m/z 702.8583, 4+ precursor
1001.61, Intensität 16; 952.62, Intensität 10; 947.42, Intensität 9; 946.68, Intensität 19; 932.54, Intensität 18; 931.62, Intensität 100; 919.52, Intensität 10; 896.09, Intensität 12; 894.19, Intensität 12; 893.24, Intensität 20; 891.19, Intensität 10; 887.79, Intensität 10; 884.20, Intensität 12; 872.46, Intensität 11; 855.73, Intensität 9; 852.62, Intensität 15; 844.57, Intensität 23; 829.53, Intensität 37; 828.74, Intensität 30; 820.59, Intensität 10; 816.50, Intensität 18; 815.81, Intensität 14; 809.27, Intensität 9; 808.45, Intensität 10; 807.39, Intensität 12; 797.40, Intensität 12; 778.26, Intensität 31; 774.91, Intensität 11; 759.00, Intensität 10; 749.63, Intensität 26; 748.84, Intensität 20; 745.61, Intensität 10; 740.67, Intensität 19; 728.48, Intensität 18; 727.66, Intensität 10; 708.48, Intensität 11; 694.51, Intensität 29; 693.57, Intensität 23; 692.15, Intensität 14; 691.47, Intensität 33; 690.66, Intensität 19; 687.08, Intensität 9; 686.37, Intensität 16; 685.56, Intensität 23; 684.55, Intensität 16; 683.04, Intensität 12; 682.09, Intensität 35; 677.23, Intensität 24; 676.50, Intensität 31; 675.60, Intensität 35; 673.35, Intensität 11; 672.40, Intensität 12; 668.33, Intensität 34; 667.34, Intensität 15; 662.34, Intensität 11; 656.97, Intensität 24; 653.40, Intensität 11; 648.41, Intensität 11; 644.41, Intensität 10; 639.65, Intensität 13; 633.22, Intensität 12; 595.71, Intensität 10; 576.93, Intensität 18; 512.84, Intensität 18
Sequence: SAWHNAPFLQC[Carbamidomethyl]FGSGQNVVPTIHIK
Confidence: 99%
Mods: carbamidomethylation on C11; Mass error: +2.7 ppm; Intensity explained: 15%; Observed mass: 2807.404 Da; Order taken from the database: S1-A6, P7-Q10, S14-V18, P20-K25
Assignments:
576.93 → b10++
656.97 → b11++
667.34 → b6
675.60 → y13++
708.48 → y6
759.00 → b13++
807.39 → y7
828.74 → y15++
1001.61 → b18++

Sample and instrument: The sample comes from Magallana gigas. Conditions of this sample: material: gill mitochondria; extract: phosphoprotein-enriched mitochondrial proteins. Digestion: trypsin. MS2 resolution: low (0.5 m/z tolerance).